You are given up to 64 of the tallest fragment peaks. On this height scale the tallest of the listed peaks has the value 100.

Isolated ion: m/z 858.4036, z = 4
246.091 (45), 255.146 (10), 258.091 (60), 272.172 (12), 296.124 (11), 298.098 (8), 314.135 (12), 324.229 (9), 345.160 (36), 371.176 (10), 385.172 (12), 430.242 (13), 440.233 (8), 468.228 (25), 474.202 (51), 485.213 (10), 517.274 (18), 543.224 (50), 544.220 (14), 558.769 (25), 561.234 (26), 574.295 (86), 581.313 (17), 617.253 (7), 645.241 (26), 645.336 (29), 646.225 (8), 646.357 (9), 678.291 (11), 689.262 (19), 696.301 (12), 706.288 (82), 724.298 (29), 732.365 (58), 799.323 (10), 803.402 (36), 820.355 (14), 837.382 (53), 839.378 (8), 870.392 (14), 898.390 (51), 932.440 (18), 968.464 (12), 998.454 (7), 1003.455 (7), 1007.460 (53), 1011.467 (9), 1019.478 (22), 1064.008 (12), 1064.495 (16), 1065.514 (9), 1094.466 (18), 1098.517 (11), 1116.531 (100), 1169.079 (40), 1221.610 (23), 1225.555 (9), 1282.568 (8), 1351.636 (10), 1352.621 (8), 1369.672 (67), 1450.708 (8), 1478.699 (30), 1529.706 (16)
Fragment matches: y12 1116.531 | y6 574.295 | b6-H2O 706.288 | y15 1369.672 | internal PC[Carbamidomethyl] 258.091 | y8 732.365 | y20++ 1007.460 | b7 837.382 | b4 474.202 | b5-H2O 543.224 | b2 246.091 | y23++ 1169.079 | b3 345.160 | y9 803.402 | y7 645.336 | b6 724.298 | b5 561.234 | internal LPC[Carbamidomethyl]P 468.228 | y12++ 558.769 | y11 1019.478 | b9 1094.466 | y5 517.274 | y10 932.440 | internal PC[Carbamidomethyl]PLL 581.313 | y16 1529.706 | y4 430.242 | y21++ 1064.008 | y2 272.172 | internal PSEA 385.172 | internal PSE 314.135 | a6 696.301 | internal PSE-H2O 296.124 | y12-H2O 1098.517 | internal PSYH 485.213 | y2-NH3 255.146 | internal LPC[Carbamidomethyl] 371.176 | internal PLL 324.229 | internal HC[Carbamidomethyl] 298.098 | y20-H2O++ 998.454
Proposed sequence: [Carbamidomethyl]-MGVESYLPC[Carbamidomethyl]PLLPSYHC[Carbamidomethyl]PGVPSEASAGSGTPR (0.70); alternatively M[Carbamidomethyl]GVESYLPC[Carbamidomethyl]PLLPSYHC[Carbamidomethyl]PGVPSEASAGSGTPR (0.05); alternatively something else (0.25)
Too few site-determining ions to place the modification firmly.
Neutral mass: 3429.585 Da

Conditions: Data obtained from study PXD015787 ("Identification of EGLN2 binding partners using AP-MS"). The sample originates from Homo sapiens. Sample details: material: cell lysate GST pull-down; extract: GST affinity purification, tryptic peptides. For digestion, trypsin was used. For these measurements the instrument was Q Exactive and fragmentation was done by HCD.